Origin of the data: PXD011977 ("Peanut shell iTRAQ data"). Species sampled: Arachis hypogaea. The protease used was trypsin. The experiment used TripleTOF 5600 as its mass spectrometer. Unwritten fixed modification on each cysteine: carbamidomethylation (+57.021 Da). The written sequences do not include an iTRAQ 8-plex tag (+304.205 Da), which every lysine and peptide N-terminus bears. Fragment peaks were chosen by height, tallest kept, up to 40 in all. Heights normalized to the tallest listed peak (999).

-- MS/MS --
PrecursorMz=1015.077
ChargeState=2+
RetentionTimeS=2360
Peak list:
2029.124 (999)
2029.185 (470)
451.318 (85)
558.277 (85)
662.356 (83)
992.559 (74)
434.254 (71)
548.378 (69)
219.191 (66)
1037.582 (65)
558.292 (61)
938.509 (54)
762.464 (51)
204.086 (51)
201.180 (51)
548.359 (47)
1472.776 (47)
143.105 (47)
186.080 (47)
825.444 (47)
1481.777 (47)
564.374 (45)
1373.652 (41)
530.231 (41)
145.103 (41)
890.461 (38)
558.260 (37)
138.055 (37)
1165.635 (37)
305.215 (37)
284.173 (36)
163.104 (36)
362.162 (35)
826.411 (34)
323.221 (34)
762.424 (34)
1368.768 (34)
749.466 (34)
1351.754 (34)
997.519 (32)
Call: ELDYLVGAVSNP[Oxidation]K
Chance of being right: 55%
Annotation:
m/z 451.318: y1
m/z 662.356: b3
m/z 992.559: y7
m/z 434.254: b1
m/z 1037.582: b6
m/z 938.509: b5
m/z 825.444: b4
m/z 564.374: y2
m/z 1165.635: b8
m/z 1351.754: b10